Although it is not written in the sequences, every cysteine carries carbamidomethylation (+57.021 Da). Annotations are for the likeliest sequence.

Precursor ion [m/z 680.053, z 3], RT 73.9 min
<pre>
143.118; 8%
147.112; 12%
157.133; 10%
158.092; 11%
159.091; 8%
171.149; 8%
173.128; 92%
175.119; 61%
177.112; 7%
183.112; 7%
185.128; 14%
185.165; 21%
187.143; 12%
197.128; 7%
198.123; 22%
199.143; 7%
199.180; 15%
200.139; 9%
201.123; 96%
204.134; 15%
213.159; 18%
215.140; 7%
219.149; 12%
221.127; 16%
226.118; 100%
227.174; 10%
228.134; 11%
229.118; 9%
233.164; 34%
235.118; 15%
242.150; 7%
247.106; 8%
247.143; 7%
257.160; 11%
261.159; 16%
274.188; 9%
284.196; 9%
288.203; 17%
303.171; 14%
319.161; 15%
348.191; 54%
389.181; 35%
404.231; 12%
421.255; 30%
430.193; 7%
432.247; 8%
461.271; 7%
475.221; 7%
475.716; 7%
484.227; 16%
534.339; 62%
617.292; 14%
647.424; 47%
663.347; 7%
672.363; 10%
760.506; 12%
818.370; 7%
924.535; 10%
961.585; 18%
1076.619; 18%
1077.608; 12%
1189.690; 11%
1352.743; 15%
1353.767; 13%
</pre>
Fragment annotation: 226.118 -> PQ internal | 201.123 -> b2 | 173.128 -> a2 | 534.339 -> y4 | 175.119 -> y1 | 348.191 -> b3 | 647.424 -> y5 | 389.181 -> PQY internal | 233.164 -> LF-CO internal | 421.255 -> y3 | 198.123 -> PQ-CO internal | 961.585 -> y8 | 261.159 -> LF internal | 1352.743 -> y11 | 199.180 -> LI-CO internal | 617.292 -> PQYLD internal | 219.149 -> FV-CO internal | 760.506 -> y6 | 404.231 -> y3-NH3 | 158.092 -> y1-NH3 | 257.160 -> y2-NH3 | 1189.690 -> y10 | 228.134 -> NL internal | 227.174 -> LI internal | 274.188 -> y2 | 200.139 -> NL-CO internal | 229.118 -> LD internal | 183.112 -> b2-H2O | 247.143 -> FV internal | 430.193 -> LDSN internal | 461.271 -> b4
Top candidate: SLFIPQYLDSNLIIFVR 0.99
Molecular formula: C98H152N22O25
Calculated mass: 2037.1299 Da
Observed mass: 2037.137 Da

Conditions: Enzyme used for proteolysis: trypsin. For these spectra the fragmentation method was HCD.